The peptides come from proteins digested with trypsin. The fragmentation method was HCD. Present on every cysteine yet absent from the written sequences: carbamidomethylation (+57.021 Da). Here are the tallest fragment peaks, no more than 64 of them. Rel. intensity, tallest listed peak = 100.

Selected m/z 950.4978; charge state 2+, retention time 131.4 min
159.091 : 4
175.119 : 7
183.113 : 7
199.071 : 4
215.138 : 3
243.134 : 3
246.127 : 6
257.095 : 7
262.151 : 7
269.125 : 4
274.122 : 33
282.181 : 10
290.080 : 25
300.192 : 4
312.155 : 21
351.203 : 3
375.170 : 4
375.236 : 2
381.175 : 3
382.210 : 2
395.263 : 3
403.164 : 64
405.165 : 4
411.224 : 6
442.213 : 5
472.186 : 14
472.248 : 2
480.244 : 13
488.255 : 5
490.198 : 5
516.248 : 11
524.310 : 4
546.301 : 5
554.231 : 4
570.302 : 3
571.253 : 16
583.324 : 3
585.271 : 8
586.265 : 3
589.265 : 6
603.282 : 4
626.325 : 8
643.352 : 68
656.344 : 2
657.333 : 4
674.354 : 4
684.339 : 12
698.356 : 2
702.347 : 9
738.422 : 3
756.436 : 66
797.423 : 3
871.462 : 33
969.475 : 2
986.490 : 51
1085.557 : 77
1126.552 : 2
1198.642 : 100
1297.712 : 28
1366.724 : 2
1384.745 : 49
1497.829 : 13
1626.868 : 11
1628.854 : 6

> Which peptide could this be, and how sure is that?
LCELSVIVDDLPGNLSR, near certain

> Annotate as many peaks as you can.
y11 1198.642
y10 1085.557
y6 643.352
y7 756.436
b3 403.164
y9 986.490
y13 1384.745
y8 871.462
b2 274.122
y12 1297.712
CE internal 290.080
y14 1497.829
b6-18 684.339
b4 516.248
y15 1626.868
LSV-18 internal 282.181
b6 702.347
y6-17 626.325
b5-18 585.271
y1 175.119
y2 262.151
a2 246.127
CELS internal 490.198
a4 488.255
y5 546.301
b5 603.282
PGN internal 269.125
a6 674.354
LSV internal 300.192
a3 375.170
EL internal 243.134
y7-18 738.422
EL-28 internal 215.138
b7-18 797.423
y4-17 472.248
y13-18 1366.724
b10-18 1126.552
LPGN internal 382.210
y3 375.236

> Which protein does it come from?
Threonine ammonia-lyase (AZI87_15280, A0A162FWT4, Bdellovibrio bacteriovorus), residues 327 to 343; it is shared, with other genes numbering 2.